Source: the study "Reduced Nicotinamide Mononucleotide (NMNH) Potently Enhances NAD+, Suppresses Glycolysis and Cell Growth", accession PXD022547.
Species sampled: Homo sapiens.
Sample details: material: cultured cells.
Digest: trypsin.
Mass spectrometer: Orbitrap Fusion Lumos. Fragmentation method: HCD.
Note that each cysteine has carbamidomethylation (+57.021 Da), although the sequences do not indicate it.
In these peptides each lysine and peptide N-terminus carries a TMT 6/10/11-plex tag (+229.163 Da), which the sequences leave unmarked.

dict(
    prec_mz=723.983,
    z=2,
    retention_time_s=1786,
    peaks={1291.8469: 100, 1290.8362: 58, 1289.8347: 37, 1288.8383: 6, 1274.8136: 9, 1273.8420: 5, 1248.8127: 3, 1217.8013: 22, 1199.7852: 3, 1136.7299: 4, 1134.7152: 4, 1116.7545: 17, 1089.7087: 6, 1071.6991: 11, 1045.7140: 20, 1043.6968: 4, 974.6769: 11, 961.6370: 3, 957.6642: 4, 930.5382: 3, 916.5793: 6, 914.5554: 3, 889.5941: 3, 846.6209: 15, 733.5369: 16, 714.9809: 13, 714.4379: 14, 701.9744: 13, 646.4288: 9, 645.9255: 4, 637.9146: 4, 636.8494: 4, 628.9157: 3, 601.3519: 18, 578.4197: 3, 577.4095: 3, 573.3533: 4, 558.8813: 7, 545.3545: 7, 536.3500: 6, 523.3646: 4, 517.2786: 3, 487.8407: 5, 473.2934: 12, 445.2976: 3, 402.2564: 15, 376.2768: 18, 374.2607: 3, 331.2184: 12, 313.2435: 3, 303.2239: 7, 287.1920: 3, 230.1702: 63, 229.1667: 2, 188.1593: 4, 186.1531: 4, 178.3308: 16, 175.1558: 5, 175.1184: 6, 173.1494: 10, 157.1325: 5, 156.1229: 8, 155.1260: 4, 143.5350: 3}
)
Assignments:
y1 +K	376.2768
y2 +K	733.5369
y3 +L	846.6209
y4 +Q	974.6769
y4++	487.8407
y5 +A	1045.7140
y5++	523.3646
y6 +A	1116.7545
y6++	558.8813
b1 +T	331.2184
b2 +A	402.2564
b3 +A	473.2934
b4 +Q	601.3519
b5 +L	714.4379
b6 +K	1071.6991
b6++	536.3500
a1	303.2239
a2	374.2607
a3	445.2976
a4	573.3533
a6	1043.6968
p-H2O++	714.9809
whole tag	230.1702
Likeliest peptide: TAAQLKK (0.99)
Mods: only the fixed ones
Chemical formula: C57[13C]12H122N13[15N]3O16
Calculated monoisotopic mass: 1445.9538 Da
Explained intensity: 42%
Protein match: Valine--tRNA ligase (VARS1, P26640)
Order taken from the database: none